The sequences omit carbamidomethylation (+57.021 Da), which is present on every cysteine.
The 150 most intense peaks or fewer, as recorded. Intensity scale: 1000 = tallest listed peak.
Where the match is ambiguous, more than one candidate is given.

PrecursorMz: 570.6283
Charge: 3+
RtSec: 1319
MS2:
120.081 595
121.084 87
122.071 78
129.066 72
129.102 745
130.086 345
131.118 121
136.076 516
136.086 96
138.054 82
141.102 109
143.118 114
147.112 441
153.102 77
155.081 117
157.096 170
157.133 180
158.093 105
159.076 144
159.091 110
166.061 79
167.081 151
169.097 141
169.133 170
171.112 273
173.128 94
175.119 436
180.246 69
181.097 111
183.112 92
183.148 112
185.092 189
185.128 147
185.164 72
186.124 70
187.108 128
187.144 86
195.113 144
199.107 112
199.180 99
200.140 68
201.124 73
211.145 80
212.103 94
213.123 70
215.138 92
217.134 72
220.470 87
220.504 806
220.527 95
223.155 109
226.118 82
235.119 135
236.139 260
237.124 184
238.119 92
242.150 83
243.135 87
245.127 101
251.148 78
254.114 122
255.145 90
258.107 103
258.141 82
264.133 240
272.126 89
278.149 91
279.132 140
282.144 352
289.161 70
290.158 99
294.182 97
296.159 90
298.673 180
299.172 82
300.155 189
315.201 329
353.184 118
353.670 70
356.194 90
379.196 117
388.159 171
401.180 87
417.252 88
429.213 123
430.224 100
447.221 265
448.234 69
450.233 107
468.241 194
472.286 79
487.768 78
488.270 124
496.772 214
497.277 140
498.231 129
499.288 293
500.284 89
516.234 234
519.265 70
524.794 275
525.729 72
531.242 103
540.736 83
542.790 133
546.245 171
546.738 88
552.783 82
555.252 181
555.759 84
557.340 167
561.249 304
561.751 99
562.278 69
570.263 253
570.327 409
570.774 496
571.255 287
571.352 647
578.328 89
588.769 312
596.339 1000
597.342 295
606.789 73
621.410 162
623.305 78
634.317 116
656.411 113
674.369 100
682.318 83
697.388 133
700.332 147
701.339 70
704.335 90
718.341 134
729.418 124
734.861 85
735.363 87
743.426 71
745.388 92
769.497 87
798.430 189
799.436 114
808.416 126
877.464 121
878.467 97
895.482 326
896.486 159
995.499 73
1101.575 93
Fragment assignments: 120.08 (Imm-F) | 121.08 (Imm-F isotope) | 129.10 (y1-H2O) | 130.09 (y1-NH3) | 147.11 (y1) | 200.14 (y2-H2O) | 201.12 (y2-NH3) | 264.13 (b4-NH3(2+)) | 278.15 (PPT-H2O internal) | 282.14 (b2-H2O) | 290.16 (y6-NH3(2+)) | 296.16 (PPT internal) | 298.67 (y6(2+)) | 299.17 (y6(2+) isotope) | 300.16 (b2) | 315.20 (y3) | 353.18 (PSPA internal) | 379.20 (PPSP internal) | 429.21 (b3-H2O) | 447.22 (b3) | 450.23 (PPSPA internal) | 487.77 (y10-H2O(2+)) | 496.77 (y10(2+)) | 497.28 (y10(2+) isotope) | 499.29 (y5) | 578.33 (y6-H2O) | 596.34 (y6) | 597.34 (y6 isotope) | 697.39 (y7) | 700.33 (b6-H2O) | 701.34 (b6-H2O isotope) | 718.34 (b6) | 798.43 (y8) | 799.44 (y8 isotope) | 877.46 (y9-H2O) | 878.47 (y9-H2O isotope) | 895.48 (y9) | 896.49 (y9 isotope)
Candidate: [Acetyl]-EKFPSSPPTTPPSPAK [good]
Mods: acetylation on the N-terminus | Formula: C78H120N18O25 | Calculated mass: 1708.8672 Da | Precursor error: -2.4 ppm | Intensity explained: 34% | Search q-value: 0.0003 | Protein: Merozoite surface protein 1 (MSP1, Q8I0U8) | Position in protein: 1471-1486 | Observed mass: 1708.863 Da | Stretches of unproven order: E1-K2, P4-S6, P12-S13, P14-A15

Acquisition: The sample was sourced from Plasmodium falciparum 3D7. The sample: material: asexual blood-stage parasites (saponin-isolated); extract: anti-HA immunoprecipitate. Enzyme: trypsin. The instrument was Q Exactive HF, and the fragmentation method was HCD.